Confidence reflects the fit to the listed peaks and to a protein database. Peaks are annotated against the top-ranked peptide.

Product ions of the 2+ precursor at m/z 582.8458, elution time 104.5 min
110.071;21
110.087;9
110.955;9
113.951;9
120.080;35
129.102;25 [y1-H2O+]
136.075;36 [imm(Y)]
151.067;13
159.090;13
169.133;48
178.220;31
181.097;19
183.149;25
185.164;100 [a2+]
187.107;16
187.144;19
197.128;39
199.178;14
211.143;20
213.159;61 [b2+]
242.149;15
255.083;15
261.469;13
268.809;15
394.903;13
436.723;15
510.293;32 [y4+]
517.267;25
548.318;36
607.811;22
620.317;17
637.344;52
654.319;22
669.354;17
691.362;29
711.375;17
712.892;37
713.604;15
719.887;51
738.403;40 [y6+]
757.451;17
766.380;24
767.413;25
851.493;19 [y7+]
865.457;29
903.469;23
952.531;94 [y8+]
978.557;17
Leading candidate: VLTLDIYLSK
Chance of being right: 90%
Chemical formula: C55H93N11O16
Calculated mass: 1163.6802 Da
Mass error: -2.7 ppm
Matched intensity: 31%
Cleavages seen: 4 of 9
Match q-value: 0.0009
From protein: Beta/gamma crystallin domain-containing protein 1 (CRYBG1, Q9Y4K1)
Position in protein: 375-384
Taxon: Homo sapiens
Residues whose order the peaks leave open: V1-L2, D5-I6, Y7-K10

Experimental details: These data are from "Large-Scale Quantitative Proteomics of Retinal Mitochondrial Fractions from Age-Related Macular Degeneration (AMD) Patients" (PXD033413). The sample material stems from Homo sapiens. Experimental condition: material: retinal pigment epithelium, organelle-enriched fraction; clinical group: early AMD (Minnesota Grading System stage 2). The protease used was trypsin. The experiment used Orbitrap Fusion Lumos as its mass spectrometer.